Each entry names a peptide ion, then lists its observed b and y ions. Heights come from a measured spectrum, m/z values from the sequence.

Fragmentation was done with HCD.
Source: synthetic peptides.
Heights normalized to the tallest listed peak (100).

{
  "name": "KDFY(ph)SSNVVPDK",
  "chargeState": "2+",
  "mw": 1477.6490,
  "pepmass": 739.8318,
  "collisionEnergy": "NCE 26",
  "mz_array": [1350.561,1332.551,1235.534,1120.471,1088.466,1021.403,922.334,845.436,758.404,634.227,557.329,511.205,458.261,391.198,359.193,262.140,244.129,147.113],
  "intensity_array": [10.0,3.0,6.0,67.0,3.0,16.0,4.0,2.0,2.0,3.0,2.0,2.0,14.0,2.0,100.0,4.0,4.0,7.0],
  "ion": ["y11","b11","y10","b9","y9","b8","b7","y8","y7","b4","y5","b8^2+","y4","b3","y3","y2","b2","y1"]
}

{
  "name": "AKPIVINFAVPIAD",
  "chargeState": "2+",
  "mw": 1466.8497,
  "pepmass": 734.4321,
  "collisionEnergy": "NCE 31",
  "mz_array": [1263.782,1053.646,954.577,883.540,736.472,622.429,575.853,527.326,514.287,509.345,477.792,442.274,415.219,410.276,318.166,297.192,205.082,200.139,134.045],
  "intensity_array": [4.0,58.0,21.0,7.0,4.0,6.0,4.0,2.0,4.0,6.0,5.0,4.0,100.0,2.0,4.0,2.0,19.0,5.0,6.0],
  "ion": ["b12","b10","b9","b8","b7","b6","b11^2+","b10^2+","y5","b5","b9^2+","b8^2+","y4","b4","y3","b3","y2","b2","y1"]
}

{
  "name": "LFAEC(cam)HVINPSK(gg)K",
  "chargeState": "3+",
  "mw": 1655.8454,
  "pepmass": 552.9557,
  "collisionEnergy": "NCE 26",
  "mz_array": [1036.590,899.531,857.397,800.462,772.388,758.329,698.854,687.378,663.335,598.814,573.336,542.766,518.799,429.202,379.668,332.197,287.171,261.160,147.113],
  "intensity_array": [1.0,2.0,3.0,6.0,35.0,1.0,100.0,8.0,9.0,7.0,11.0,1.0,2.0,3.0,1.0,2.0,2.0,14.0,1.0],
  "ion": ["y8","y7","b7","y6","y12^2+","b6","y11^2+","y5","y10^2+","y9^2+","y4","b9^2+","y8^2+","b7^2+","b6^2+","b3","y4^2+","b2","y1"]
}

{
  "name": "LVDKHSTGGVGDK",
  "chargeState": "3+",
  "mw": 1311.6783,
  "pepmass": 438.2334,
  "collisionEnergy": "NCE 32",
  "mz_array": [857.411,720.352,633.320,600.304,550.770,532.273,493.257,475.251,429.209,418.230,319.161,262.140,213.160,147.113],
  "intensity_array": [58.0,82.0,29.0,94.0,100.0,57.0,39.0,24.0,83.0,11.0,42.0,14.0,21.0,33.0],
  "ion": ["y9","y8","y7","y12^2+","y11^2+","y6","y10^2+","y5","y9^2+","y4","y3","y2","b2","y1"]
}

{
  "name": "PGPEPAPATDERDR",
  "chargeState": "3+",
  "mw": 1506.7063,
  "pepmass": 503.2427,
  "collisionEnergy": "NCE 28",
  "mz_array": [933.431,705.834,677.323,667.305,628.797,575.290,564.276,549.267,515.749,480.231,381.177,288.148,175.119,155.081],
  "intensity_array": [3.0,54.0,24.0,2.0,7.0,2.0,100.0,2.0,3.0,8.0,12.0,14.0,5.0,9.0],
  "ion": ["b10","y13^2+","y12^2+","b13^2+","y11^2+","y4","y10^2+","b6","y9^2+","y8^2+","b4","y4^2+","y1","b2"]
}

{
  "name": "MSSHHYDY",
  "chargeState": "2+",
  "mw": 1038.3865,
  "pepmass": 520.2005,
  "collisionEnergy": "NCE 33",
  "mz_array": [908.353,858.320,821.321,743.293,734.289,597.230,580.230,460.171,454.680,443.171,429.664,411.164,372.150,367.648,297.108,290.618,219.080,182.081],
  "intensity_array": [100.0,28.0,40.0,15.0,28.0,93.0,51.0,9.0,33.0,20.0,66.0,13.0,5.0,4.0,49.0,4.0,31.0,74.0],
  "ion": ["y7","b7","y6","b6","y5","y4","b5","y3","y7^2+","b4","b7^2+","y6^2+","b6^2+","y5^2+","y2","b5^2+","b2","y1"]
}